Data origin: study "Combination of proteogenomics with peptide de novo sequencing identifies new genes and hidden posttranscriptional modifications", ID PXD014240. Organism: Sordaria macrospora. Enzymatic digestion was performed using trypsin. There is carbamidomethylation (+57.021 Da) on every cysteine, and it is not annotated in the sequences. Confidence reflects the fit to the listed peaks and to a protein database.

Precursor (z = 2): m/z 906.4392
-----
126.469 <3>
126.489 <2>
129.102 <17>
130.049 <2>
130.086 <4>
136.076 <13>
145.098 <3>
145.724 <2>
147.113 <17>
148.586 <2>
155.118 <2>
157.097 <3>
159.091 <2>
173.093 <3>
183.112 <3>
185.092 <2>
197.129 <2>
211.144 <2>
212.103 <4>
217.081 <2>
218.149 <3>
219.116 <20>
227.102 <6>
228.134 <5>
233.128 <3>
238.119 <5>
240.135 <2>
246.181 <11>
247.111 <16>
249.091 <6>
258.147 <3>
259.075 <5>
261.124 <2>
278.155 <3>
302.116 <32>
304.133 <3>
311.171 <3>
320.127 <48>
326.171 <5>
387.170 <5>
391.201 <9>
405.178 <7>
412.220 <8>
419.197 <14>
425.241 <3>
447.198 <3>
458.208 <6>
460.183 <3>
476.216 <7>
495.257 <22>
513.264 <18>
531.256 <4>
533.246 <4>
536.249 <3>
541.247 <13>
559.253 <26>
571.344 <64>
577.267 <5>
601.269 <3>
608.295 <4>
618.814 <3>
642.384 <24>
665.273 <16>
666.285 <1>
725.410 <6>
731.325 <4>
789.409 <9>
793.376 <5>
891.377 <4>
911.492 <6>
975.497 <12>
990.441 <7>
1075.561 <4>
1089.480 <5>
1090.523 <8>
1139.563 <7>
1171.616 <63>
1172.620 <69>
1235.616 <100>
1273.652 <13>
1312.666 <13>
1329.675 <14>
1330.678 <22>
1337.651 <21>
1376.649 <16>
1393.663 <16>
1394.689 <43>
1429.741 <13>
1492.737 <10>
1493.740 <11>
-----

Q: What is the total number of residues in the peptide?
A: Length: 16 residues.

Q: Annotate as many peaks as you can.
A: y1 147.113; y2 246.181; y5 571.344; y6 642.384; y7 789.409; y8 975.497; y10 1235.616; y12 1393.663; y13 1492.737; b2 173.093; b3 320.127; b4 419.197; b5 476.216; b6 577.267; y1-H2O 129.102; y1-NH3 130.086; y8-CH4SO 911.492; y10-CH4SO 1171.616; y12-CH4SO 1329.675; y12-NH3 1376.649; b3-H2O 302.116; b5-CH4SO 412.220; b5-H2O 458.208; b6-CH4SO 513.264; b6-H2O 559.253; a2 145.098; a4 391.201; int(VG) 157.097; int(M[Oxidation]V-CO) 219.116; int(PE) 227.102; int(PY-CO) 233.128; int(VGT-H2O) 240.135; int(M[Oxidation]V) 247.111; int(TM[Oxidation]) 249.091; int(VGT) 258.147; int(PY) 261.124; int(M[Oxidation]VG) 304.133; int(PEV) 326.171; int(TM[Oxidation]VG) 405.178; int(PEVV) 425.241; int(PYWM[Oxidation]A) 665.273; imm Y 136.076; imm W 159.091; y10-CH4SO M+1 1172.620; y12-CH4SO M+1 1330.678; y13 M+1 1493.740

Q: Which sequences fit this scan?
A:
* ATM[Oxidation]VGTPYWM[Oxidation]APEVVK	99%

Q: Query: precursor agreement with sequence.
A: The deviation from the calculated m/z of 906.4390 is +0.3 ppm.

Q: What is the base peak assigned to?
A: m/z 1235.616 is identified as y10, representing the last 10 residues (PYWMAPEVVK), charge 1+.

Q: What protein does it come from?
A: non-specific serine/threonine protein kinase (SMACR_08843, A0A8S8ZHF6), residues 715 to 730.

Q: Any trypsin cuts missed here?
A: No, none.